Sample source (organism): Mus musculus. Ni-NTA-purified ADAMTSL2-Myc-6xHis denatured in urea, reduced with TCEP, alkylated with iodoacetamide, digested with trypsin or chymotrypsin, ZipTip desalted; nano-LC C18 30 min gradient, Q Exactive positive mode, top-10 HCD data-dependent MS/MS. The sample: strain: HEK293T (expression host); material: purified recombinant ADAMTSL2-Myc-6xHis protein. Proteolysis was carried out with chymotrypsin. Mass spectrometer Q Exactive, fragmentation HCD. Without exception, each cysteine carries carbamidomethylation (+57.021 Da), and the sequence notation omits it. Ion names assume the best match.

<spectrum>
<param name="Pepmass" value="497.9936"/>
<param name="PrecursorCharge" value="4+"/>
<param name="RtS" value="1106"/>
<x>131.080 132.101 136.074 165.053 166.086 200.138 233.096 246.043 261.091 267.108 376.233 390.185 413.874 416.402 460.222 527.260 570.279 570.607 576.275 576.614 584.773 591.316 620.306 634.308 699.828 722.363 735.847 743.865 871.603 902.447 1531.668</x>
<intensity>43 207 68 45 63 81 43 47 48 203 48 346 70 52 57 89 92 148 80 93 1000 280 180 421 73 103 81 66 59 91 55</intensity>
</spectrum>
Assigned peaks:
b9 2+: 584.773
b10 2+: 634.308
b9 3+: 390.185
y5: 591.316
y1: 132.101
b2: 267.108
y6: 722.363
b14 3+ iso1: 576.614
b8 2+: 527.260
internal-AK: 200.138
b14 3+: 576.275
b11 2+: 699.828
internal-MAKE: 460.222
internal-EM: 261.091
internal-EM-CO: 233.096
Leading candidate: HEEKERLMDVMAKEML (probable)
PTMs: none
Formula: C83H141N23O27S3
Precursor mass error: -3.8 ppm
Bond coverage: 7 of 15
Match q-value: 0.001
Source protein: Splicing factor 3A subunit 3 (Sf3a3, Q9D554)
Protein positions: 12-27
Organism: Mus musculus
Order taken from the database: H1-E2, E3-M8, A12-E14